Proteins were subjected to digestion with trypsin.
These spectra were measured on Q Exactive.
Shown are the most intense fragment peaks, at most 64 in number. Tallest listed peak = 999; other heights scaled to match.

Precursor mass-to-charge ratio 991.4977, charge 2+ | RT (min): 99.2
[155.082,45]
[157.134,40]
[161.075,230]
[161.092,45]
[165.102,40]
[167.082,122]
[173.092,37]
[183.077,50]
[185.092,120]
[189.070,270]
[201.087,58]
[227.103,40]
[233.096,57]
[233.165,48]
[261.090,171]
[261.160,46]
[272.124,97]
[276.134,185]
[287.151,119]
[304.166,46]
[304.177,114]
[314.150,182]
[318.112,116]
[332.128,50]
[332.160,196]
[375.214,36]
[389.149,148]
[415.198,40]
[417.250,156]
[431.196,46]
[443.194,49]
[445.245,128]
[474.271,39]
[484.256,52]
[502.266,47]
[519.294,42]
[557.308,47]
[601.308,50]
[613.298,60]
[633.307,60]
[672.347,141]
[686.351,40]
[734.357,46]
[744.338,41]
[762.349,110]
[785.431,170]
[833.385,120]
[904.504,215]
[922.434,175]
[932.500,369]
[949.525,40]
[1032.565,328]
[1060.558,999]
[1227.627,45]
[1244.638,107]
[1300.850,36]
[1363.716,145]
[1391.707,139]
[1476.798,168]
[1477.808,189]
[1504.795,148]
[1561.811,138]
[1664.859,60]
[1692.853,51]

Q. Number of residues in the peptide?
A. A total of 18 residues.

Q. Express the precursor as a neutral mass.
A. Computed: 1980.981 Da. Method: (m/z − 1.00728) × 2.

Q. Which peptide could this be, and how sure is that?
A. FRAPEALFQPSFLGMEAA
Confidence: 0.99
Next best: -

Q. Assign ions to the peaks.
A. y2 at 161.092 | y9 at 922.434 | b2 at 304.177 | b3 at 375.214 | b5 at 601.308 | b6 at 672.347 | b7 at 785.431 | b8 at 932.500 | b9 at 1060.558 | b11 at 1244.638 | b12 at 1391.707 | b13 at 1504.795 | b14 at 1561.811 | b15 at 1692.853 | y3-H2O at 272.124 | b2-NH3 at 287.151 | b11-NH3 at 1227.627 | a8 at 904.504 | a9 at 1032.565 | a12 at 1363.716 | a13 at 1476.798 | a15 at 1664.859 | int PSF-H2O at 314.150 | int GME at 318.112 | int MEA at 332.128 | int PSF at 332.160 | int GMEA at 389.149 | int LGME at 431.196 | int PSFL at 445.245 | int PSFLG at 502.266 | int PSFLGM at 633.307 | int PEALFQ at 686.351 | a13 isotope at 1477.808

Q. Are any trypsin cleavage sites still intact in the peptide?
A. Missed sites: 1, after R2.

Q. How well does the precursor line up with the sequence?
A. Calculated m/z 991.4957 implies an error of +2.1 ppm.